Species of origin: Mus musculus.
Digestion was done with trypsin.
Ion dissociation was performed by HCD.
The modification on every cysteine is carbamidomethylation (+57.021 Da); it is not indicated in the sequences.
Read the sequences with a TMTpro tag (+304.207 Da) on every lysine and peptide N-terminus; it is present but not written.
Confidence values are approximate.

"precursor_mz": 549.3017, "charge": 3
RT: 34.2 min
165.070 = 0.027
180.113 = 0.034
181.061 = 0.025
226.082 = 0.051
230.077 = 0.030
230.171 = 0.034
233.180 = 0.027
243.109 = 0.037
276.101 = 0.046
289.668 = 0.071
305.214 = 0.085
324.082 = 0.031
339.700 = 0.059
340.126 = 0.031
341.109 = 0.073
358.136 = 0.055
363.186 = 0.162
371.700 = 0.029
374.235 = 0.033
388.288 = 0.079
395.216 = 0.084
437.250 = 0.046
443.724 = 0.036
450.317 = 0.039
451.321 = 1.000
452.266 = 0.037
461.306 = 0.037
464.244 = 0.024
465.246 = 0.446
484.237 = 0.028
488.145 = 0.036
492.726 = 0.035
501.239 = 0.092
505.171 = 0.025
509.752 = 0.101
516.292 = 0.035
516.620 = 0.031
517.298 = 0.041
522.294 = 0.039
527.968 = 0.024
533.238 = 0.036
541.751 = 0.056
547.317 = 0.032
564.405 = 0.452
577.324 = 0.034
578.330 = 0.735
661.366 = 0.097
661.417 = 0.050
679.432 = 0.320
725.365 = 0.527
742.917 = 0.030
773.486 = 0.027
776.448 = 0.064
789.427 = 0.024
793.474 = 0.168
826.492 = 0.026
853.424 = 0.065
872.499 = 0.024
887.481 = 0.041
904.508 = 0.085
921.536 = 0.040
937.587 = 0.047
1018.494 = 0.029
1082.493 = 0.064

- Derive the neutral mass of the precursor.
  The m/z less the proton mass (1.00728), all multiplied by 3, is 1644.883 Da.

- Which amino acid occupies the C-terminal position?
  K (lysine).

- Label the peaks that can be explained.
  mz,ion
451.321,y1
564.405,y2
679.432,y3
793.474,y4
921.536,y5
465.246,b1
578.330,b2
725.365,b3
853.424,b4
1082.493,b6
661.417,y3-H2O
776.448,y4-NH3
904.508,y5-NH3
452.266,y5-H2O++
661.366,b3-CH4SO
789.427,b4-CH4SO
1018.494,b6-CH4SO
437.250,a1
527.968,precursor-CH4SO+++
230.077,int(ND)
243.109,int(QN)
276.101,int(M(+15.99)Q)
358.136,int(QND)
505.171,int(M(+15.99)QND)
305.214,whole tag

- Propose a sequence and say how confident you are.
  CLM(+15.99)QNDLK (99%)

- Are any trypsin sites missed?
  No site was missed.

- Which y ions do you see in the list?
  y1, y2, y3, y4 and y5.

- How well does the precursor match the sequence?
  Against the calculated m/z of 549.3014, the error is +0.5 ppm.